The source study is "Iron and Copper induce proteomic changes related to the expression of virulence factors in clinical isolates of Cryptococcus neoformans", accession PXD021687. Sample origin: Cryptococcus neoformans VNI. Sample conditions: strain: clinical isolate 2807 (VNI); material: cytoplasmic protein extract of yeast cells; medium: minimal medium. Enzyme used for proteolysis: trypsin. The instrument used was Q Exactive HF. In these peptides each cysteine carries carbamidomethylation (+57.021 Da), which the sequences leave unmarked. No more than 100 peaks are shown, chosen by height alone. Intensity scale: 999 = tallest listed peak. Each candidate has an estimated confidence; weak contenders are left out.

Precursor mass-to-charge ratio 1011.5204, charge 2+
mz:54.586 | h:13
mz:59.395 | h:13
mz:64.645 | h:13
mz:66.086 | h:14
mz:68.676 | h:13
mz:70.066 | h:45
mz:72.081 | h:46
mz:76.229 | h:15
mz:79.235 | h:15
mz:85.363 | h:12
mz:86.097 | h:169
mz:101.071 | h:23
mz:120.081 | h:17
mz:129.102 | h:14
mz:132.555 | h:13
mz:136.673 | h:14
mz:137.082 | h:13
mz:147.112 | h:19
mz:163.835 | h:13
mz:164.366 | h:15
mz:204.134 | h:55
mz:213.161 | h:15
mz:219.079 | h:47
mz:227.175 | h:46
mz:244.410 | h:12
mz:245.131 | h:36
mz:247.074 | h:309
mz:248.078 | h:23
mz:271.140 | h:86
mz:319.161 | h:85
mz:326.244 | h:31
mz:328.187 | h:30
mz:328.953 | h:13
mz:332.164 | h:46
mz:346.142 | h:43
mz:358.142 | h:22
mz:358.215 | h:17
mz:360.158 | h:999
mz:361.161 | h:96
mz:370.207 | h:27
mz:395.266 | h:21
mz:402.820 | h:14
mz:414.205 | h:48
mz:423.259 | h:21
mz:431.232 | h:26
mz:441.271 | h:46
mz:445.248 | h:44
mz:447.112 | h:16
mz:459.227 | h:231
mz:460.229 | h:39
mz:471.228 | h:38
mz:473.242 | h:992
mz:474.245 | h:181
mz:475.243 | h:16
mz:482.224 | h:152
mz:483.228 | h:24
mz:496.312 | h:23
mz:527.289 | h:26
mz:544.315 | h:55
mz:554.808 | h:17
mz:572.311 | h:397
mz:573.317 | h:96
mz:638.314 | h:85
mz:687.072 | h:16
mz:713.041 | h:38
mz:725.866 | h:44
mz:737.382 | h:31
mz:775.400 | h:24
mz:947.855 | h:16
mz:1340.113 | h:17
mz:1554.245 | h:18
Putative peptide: DMIIVPEMIGSVVGVYN[Deamidated]GK
Probability: 95%
Modified residues: deamidation on N17
Chemical formula: C90H148N20O28S2
Calculated mass: 2021.0213 Da
Precursor error: +2.4 ppm
Cleavages seen: 10 of 18
Source protein: Small subunit ribosomal protein S15 (CNAG_06633, J9VNW6)
Taxon: Cryptococcus neoformans
Observed mass: 2021.026 Da
Stretches of unproven order: D1-M2, P6-V12, G14-V15
Peak annotations:
* 70.07 = immonium P
* 72.08 = immonium V
* 86.10 = immonium L/I
* 129.10 = y(1)-18
* 147.11 = y(1)
* 204.13 = y(2)
* 213.16 = IV internal
* 219.08 = a(2)
* 227.18 = II internal
* 245.13 = MI internal
* 247.07 = b(2)
* 248.08 = b(2) 13C
* 319.16 = y(3)
* 326.24 = IIV internal
* 332.16 = a(3)
* 358.14 = PEM internal
* 358.22 = MII internal
* 360.16 = b(3)
* 361.16 = b(3) 13C
* 445.25 = a(4)
* 471.23 = PEMI internal
* 473.24 = b(4)
* 474.25 = b(4) 13C
* 482.22 = y(4)
* 483.23 = y(4) 13C
* 544.32 = a(5)
* 572.31 = b(5)
* 573.32 = b(5) 13C
* 638.31 = y(6)
* 725.87 = y(14)^2
* 737.38 = y(7)
* 775.40 = y(15)^2